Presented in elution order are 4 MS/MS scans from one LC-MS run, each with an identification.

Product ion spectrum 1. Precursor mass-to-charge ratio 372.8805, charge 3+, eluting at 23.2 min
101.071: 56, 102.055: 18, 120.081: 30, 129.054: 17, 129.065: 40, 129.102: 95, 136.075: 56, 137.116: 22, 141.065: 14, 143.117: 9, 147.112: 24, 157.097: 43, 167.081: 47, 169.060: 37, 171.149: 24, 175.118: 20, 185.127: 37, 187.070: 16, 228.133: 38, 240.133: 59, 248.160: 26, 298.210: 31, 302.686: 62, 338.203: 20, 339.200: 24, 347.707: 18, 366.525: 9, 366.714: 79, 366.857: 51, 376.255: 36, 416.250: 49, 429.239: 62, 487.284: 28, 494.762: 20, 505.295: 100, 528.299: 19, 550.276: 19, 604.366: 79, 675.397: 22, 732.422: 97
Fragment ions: 147.112 y1; 248.160 y2; 376.255 y3; 505.295 y4; 604.366 y5; 302.686 y5^2; 675.397 y6; 338.203 y6^2; 732.422 y7; 366.714 y7^2; 416.250 y8^2; 187.070 b2; 129.102 y1-18; 487.284 y4-18; 169.060 b2-18; 102.055 a1; 101.071 internal GA-28; 129.065 internal GA; 157.097 internal GV; 228.133 internal VGA
Peptide: EGVVGAVEKTK
Certainty: 99%
Elemental formula: C48H85N13O17; Backbone bonds with an ion: 9 of 10; Order not fixed by the main ion series: E1-G2

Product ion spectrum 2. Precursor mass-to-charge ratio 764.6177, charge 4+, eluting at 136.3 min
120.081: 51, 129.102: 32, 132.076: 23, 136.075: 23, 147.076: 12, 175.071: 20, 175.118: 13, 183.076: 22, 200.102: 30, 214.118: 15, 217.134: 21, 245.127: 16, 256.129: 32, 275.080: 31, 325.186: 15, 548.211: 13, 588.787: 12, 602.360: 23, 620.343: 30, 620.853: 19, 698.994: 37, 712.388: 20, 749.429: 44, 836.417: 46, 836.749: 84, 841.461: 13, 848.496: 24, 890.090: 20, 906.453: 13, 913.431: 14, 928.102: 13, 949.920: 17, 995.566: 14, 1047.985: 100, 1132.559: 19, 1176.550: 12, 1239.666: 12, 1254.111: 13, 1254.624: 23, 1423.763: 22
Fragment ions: 175.118 y1; 602.360 y5; 749.429 y6; 848.496 y7; 995.566 y8; 620.343 y10^2; 1423.763 y12; 712.388 y12^2; 1254.111 y21^2; 836.417 y21^3; 175.071 b2; 548.211 b5; 256.129 b3-18; 147.076 a2; 214.118 internal VN; 217.134 internal PF-28; 245.127 internal PF; 275.080 internal NC(+57.02); 120.081 immonium F; 136.075 immonium Y; 836.749 y21^3 isotope
Peptide: SSVNC(+57.02)PFSSQDMKYPSPFFVFGEKIR isolated at M+1
Certainty: 85%
Not ruled out: another sequence or form 15%
Elemental formula: C139H204N34O40S2; Backbone bonds with an ion: 9 of 25; Order not fixed by the main ion series: V3-C5, P6-Y14, P15-S16, P17-F18, G22-I25

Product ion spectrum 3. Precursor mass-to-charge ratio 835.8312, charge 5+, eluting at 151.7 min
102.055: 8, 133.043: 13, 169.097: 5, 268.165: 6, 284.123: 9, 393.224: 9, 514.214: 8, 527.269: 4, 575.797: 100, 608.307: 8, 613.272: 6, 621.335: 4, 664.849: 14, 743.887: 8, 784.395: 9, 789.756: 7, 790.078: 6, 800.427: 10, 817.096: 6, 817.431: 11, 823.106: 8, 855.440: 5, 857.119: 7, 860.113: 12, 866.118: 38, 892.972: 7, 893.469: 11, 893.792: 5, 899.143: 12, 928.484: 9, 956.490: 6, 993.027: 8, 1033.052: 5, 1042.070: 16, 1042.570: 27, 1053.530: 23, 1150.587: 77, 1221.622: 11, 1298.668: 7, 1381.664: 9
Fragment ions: 393.224 y3; 621.335 y5; 784.395 y6; 855.440 y7; 956.490 y8; 1053.530 y9; 527.269 y9^2; 1150.587 y10; 575.797 y10^2; 1221.622 y11; 1381.664 y12; 608.307 b11^2; 664.849 b12^2; 743.887 b14^2; 800.427 b15^2; 892.972 b17^2; 928.484 b18^2; 1042.070 b20^2; 823.106 b24^3; 1298.668 b25^2; 866.118 b25^3; 899.143 b26^3; 1033.052 b20-18^2; 169.097 internal PA; 268.165 internal VPA; 284.123 internal PAD; 514.214 internal PADTE; 102.055 immonium E; 133.043 immonium C(cam); 893.469 b17^2 isotope; 1042.570 b20^2 isotope
Peptide: MN(+0.98)GRKQSLGELIGTLNAAKVPADTEVVC(+57.02)APPTAYIDFAR
Certainty: 90%
Not ruled out: MNGRKQ(+0.98)SLGELIGTLNAAKVPADTEVVC(+57.02)APPTAYIDFAR 10%
Elemental formula: C182H296N50O58S2; Backbone bonds with an ion: 19 of 38; Order not fixed by the main ion series: M1-L11, G13-T14, N16-A17, K19-V20, P21-T24, I35-D36, F37-R39

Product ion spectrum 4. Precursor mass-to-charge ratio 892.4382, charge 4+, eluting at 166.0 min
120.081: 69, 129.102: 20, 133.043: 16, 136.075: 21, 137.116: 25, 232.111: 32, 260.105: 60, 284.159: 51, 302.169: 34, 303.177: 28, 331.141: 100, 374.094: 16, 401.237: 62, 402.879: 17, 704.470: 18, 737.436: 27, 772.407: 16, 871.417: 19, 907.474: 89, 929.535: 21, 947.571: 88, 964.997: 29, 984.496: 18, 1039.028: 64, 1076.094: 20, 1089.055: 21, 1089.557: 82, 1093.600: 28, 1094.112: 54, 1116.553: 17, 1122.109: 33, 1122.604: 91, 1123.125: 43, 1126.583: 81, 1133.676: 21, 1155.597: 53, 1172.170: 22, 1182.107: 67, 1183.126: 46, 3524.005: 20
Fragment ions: 737.436 y6; 947.571 y8; 1133.676 y10; 964.997 y16^2; 1089.055 y18^2; 1182.107 y20^2; 302.169 b3; 401.237 b4; 284.159 b3-18; 120.081 immonium F; 133.043 immonium C(cam); 136.075 immonium Y; 1089.557 y18^2 isotope
Peptide: STLVC(+57.02)PDC(+57.02)GNVSVTFDPFC(+57.02)YLSVPLPISHKR isolated at M+1
Certainty: 90%
Elemental formula: C158H245N41O47S3; Backbone bonds with an ion: 8 of 30; Order not fixed by the main ion series: S1-L3, C5-V11, S12-V13, T14-F15, D16-L21, S22-V23, P24-L25, P26-R31

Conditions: Material from Homo sapiens was analysed. A method paper presenting a Bayesian model for differential expression in labelling-based quantitative proteomics, which analyses peptide-level ratios. These runs belong to a benchmark in which the UPS1 standard protein mixture was spiked in at different amounts, so the differential expression states are known. Recorded for this sample: material: UPS1 protein standard spike-in; dose: 100 fmol UPS1; method: Q Exactive shotgun LC-MS/MS. Cleaved with trypsin. Fragmentation by HCD.